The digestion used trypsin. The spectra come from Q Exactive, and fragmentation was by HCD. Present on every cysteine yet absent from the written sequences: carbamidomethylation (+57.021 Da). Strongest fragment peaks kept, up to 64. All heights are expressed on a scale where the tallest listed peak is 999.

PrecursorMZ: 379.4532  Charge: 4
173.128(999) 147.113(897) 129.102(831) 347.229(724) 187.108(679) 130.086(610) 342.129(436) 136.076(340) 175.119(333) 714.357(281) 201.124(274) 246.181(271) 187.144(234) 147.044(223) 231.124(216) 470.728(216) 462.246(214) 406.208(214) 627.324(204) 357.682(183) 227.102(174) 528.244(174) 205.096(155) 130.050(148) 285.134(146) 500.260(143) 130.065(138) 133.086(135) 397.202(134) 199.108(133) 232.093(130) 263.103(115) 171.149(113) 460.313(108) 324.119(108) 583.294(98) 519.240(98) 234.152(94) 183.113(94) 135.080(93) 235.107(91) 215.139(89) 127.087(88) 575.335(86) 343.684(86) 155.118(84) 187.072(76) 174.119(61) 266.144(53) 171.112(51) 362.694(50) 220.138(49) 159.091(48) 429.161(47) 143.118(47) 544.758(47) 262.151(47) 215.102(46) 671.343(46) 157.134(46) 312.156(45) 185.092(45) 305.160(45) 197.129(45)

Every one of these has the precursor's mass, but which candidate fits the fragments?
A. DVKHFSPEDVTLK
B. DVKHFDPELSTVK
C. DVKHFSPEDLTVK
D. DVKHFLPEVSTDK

Answer C: DVKHFSPEDLTVK.

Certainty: secure, 99%
Fragment annotation:
129.102: y1-H2O
130.086: y1-NH3
147.113: y1
173.128: TV-CO internal
174.119: y3++
183.113: TV-H2O internal
185.092: SP internal
187.108: a2
187.144: LT-CO internal
197.129: LT-H2O internal
199.108: PE-CO internal
201.124: TV internal
215.102: b2
215.139: LT internal
227.102: PE internal
235.107: FS internal
246.181: y2
285.134: HF internal
305.160: b5-H2O++
324.119: PED-H2O internal
342.129: PED internal
347.229: y3
357.682: b6++
397.202: b7-H2O++
406.208: b7++
429.161: SPED internal
460.313: y4
462.246: b4-H2O
470.728: b8++
500.260: KHFS internal
519.240: b9-H2O++
528.244: b9++
575.335: y5
627.324: b5
714.357: b6